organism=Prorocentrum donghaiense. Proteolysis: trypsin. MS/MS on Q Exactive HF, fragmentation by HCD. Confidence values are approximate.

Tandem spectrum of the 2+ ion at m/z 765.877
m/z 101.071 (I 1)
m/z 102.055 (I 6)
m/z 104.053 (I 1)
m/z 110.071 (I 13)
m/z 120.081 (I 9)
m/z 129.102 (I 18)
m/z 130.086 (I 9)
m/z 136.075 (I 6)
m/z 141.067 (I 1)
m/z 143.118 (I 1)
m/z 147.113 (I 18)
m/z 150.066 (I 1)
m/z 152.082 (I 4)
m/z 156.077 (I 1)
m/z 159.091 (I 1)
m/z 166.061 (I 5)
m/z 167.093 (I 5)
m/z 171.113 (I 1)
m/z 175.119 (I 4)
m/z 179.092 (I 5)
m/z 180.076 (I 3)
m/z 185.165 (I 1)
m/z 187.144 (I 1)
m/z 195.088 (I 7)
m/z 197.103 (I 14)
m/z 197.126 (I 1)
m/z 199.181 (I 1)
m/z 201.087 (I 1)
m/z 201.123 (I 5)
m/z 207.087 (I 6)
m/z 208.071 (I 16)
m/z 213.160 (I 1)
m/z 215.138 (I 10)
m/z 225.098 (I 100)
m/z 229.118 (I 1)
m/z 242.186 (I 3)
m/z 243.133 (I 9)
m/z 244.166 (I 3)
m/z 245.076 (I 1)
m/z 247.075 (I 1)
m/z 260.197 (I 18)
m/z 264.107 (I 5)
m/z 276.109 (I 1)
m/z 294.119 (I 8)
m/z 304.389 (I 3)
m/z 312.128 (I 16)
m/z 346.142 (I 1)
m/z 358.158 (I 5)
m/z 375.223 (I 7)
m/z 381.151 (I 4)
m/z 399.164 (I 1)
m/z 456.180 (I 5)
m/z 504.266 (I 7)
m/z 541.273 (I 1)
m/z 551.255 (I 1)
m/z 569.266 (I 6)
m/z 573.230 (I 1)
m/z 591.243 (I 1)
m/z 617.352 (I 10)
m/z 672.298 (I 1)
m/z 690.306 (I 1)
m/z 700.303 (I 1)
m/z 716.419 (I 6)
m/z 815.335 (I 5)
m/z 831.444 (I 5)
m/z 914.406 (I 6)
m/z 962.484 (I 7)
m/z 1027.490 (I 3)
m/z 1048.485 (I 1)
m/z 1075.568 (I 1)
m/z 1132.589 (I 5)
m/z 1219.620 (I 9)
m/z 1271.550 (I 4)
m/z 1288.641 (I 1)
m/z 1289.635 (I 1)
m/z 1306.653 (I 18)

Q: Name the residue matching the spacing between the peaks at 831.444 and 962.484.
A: With a residue mass of 131.040, methionine (M) matches the gap of 131.040.

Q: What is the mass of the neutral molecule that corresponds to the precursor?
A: 1529.739 Da, found by subtracting 1.00728 from the m/z and multiplying the difference by 2.

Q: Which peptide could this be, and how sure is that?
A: SHSSGIMDVLEDLK
Chance of being right: 0.99

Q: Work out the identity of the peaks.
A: 225.098 -> b2, 260.197 -> y2, 129.102 -> y1-H2O, 147.113 -> y1, 1306.653 -> y12, 312.128 -> b3, 197.103 -> a2, 110.071 -> immonium H, 215.138 -> internal LE-CO, 617.352 -> y5, 130.086 -> y1-NH3, 1219.620 -> y11, 243.133 -> internal LE, 294.119 -> b3-H2O, 504.266 -> y4, 962.484 -> y8, 375.223 -> y3, 716.419 -> y6, 569.266 -> b6, 914.406 -> b9, 207.087 -> b2-H2O, 102.055 -> immonium E, 831.444 -> y7, 815.335 -> b8, 201.123 -> internal DL-CO, 1132.589 -> y10, 358.158 -> internal LED, 456.180 -> b5, 1271.550 -> b12, 381.151 -> b4-H2O, 242.186 -> y2-H2O, 1027.490 -> b10, 1075.568 -> y9, 229.118 -> internal DL, 346.142 -> internal MDV, 104.053 -> immonium M, 541.273 -> a6, 245.076 -> internal ED, 185.165 -> internal VL-CO, 171.113 -> internal GI, 1289.635 -> y12-NH3, 247.075 -> internal MD, 1288.641 -> y12-H2O, 551.255 -> b6-H2O, 399.164 -> b4, 143.118 -> internal GI-CO, 213.160 -> internal VL, 700.303 -> b7

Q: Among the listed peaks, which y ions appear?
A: y1, y2, y3, y4, y5, y6, y7, y8, y9, y10, y11 and y12.